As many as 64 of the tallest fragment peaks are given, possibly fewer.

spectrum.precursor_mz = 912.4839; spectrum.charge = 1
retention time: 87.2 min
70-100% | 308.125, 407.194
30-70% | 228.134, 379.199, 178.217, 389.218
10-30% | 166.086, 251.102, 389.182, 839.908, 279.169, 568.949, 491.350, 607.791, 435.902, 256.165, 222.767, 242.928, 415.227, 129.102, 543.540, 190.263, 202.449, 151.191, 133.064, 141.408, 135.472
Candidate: SYGVVQLF (very strong, 99%)
Mods: none | Matched intensity: 51% | Bonds covered: 5 of 7 | Source protein: WD repeat-containing protein 81 (WDR81, Q562E7) | Protein positions: 577-584 | Neutral mass: 911.477 Da | Residues the ladder does not order: S1-Y2, V5-Q6
Fragment matches: {"y1": 166.086, "y2": 279.169, "b2": 251.102, "b3": 308.125, "b4": 407.194, "y3-18": 389.218, "b4-18": 389.182, "a4": 379.199, "internal GVV": 256.165}

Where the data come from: Sample source (organism): Homo sapiens. Sample details: extract: HLA-I bound peptides (immunoprecipitation). No protease was used to prepare these peptides. Tandem mass spectra were obtained on Orbitrap Fusion Lumos by means of HCD fragmentation.